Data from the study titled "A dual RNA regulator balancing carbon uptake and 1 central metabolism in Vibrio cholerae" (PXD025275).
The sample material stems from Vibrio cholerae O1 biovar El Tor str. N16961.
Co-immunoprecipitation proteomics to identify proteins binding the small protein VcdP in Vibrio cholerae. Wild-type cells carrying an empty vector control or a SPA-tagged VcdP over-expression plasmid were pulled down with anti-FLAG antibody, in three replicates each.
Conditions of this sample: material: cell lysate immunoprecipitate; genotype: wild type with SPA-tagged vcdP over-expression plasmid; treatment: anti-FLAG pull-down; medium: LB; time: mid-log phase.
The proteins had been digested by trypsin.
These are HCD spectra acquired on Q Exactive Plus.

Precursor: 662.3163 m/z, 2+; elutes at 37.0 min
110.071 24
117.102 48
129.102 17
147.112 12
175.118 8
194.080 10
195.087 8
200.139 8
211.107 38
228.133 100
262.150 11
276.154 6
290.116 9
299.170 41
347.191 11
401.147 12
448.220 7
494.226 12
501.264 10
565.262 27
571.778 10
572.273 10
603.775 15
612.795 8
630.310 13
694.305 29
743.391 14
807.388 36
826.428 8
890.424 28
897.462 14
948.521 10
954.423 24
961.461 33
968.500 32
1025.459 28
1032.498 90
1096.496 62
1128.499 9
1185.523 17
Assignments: 147.112 (y1 +K), 276.154 (y2 +E), 347.191 (y3 +A), 494.226 (y4 +M(ox)), 565.262 (y5 +A), 694.305 (y6 +E), 807.388 (y7 +L), 954.423 (y8 +M(ox)), 1025.459 (y9 +A), 1096.496 (y10 +A), 228.133 (b2 +VQ), 299.170 (b3 +A), 129.102 (y1-H2O), 501.264 (y5-CH4SO), 630.310 (y6-CH4SO), 743.391 (y7-CH4SO), 890.424 (y8-CH4SO), 961.461 (y9-CH4SO), 1032.498 (y10-CH4SO), 603.775 (y11-H2O^2+), 211.107 (b2-NH3), 200.139 (a2), 290.116 (internal-AAM(ox))
Putative peptide: VQAAM(ox)LEAM(ox)AEK
P(correct): 99%
Molecular formula: C54H94N14O20S2; Calculated mass: 1322.6210 Da; Protein match: MoxR-related protein (VC_A0175, Q9KMZ1); Protein positions: 113-124; Precursor neutral mass: 1322.618 Da; Residues the ladder does not order: V1-Q2